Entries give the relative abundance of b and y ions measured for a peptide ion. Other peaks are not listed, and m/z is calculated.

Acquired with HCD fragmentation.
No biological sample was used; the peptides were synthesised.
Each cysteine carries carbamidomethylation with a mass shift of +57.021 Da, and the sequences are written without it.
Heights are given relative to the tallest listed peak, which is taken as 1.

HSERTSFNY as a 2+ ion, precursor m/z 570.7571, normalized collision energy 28
182.081 <0.20> [y1]
225.098 <0.30> [b2]
255.625 <0.01> [b4^2]
296.124 <0.17> [y2]
349.664 <0.05> [b6^2]
354.141 <0.03> [b3]
423.199 <0.16> [b7^2]
443.193 <0.02> [y3]
458.712 <0.01> [y7^2]
480.220 <1.00> [b8^2]
510.242 <0.03> [b4]
611.290 <0.02> [b5]
631.272 <0.01> [y5]
698.322 <0.03> [b6]
787.373 <0.03> [y6]
845.390 <0.11> [b7]
916.416 <0.13> [y7]
959.433 <0.08> [b8]
1003.448 <0.44> [y8]

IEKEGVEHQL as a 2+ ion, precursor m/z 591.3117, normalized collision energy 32
243.134 <0.88> [b2]
260.160 <0.21> [y2]
371.229 <0.06> [b3]
397.219 <0.39> [y3]
461.735 <0.40> [b8^2]
470.248 <1.00> [y8^2]
500.271 <0.29> [b4]
525.764 <0.51> [b9^2]
526.262 <0.52> [y4]
534.770 <0.38> [y9^2]
682.352 <0.66> [y6]
785.404 <0.08> [b7]
811.394 <0.69> [y7]
922.463 <0.48> [b8]
939.489 <0.95> [y8]
1050.521 <0.08> [b9]
1068.532 <0.31> [y9]

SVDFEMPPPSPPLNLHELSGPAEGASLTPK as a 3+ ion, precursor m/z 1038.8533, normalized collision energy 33
147.113 <0.10> [y1]
187.108 <0.16> [b2]
244.166 <0.51> [y2]
302.135 <0.44> [b3]
345.213 <0.23> [y3]
449.203 <0.13> [b4]
545.329 <0.12> [y5]
578.246 <0.33> [b5]
673.388 <0.16> [y7]
709.286 <0.07> [b6]
802.430 <0.07> [y8]
917.489 <0.10> [y18^2]
970.520 <0.21> [y10]
1014.542 <0.52> [y20^2]
1027.542 <0.24> [y11]
1106.584 <0.24> [y22^2]
1114.574 <0.31> [y12]
1155.110 <0.68> [y23^2]
1203.637 <1.00> [y24^2]
1227.658 <0.17> [y13]
1269.157 <0.06> [y25^2]
1493.759 <0.07> [y15]

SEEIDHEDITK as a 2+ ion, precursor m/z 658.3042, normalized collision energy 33
147.113 <0.72> [y1]
217.082 <1.00> [b2]
248.160 <0.39> [y2]
346.124 <0.63> [b3]
485.746 <0.18> [y8^2]
550.267 <0.23> [y9^2]
605.314 <0.16> [y5]
742.373 <0.47> [y6]
857.400 <0.67> [y7]
955.364 <0.27> [b8]
970.484 <0.38> [y8]

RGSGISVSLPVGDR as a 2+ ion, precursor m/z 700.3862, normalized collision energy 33
175.119 <1.00> [y1]
214.130 <0.01> [b2]
290.146 <0.02> [y2]
301.162 <0.02> [b3]
347.167 <0.05> [y3]
358.183 <0.02> [b4]
372.704 <0.02> [b8^2]
446.236 <0.01> [y4]
471.267 <0.03> [b5]
477.772 <0.02> [b10^2]
543.289 <0.15> [y5]
558.299 <0.04> [b6]
622.336 <0.01> [y13^2]
656.373 <0.05> [y6]
657.368 <0.06> [b7]
743.405 <0.10> [y7]
744.400 <0.14> [b8]
842.473 <0.06> [y8]
857.484 <0.33> [b9]
929.505 <0.10> [y9]
1042.589 <0.01> [y10]
1053.605 <0.08> [b11]
1099.611 <0.03> [y11]
1110.627 <0.02> [b12]
1186.643 <0.04> [y12]
1225.654 <0.42> [b13]
1243.664 <0.17> [y13]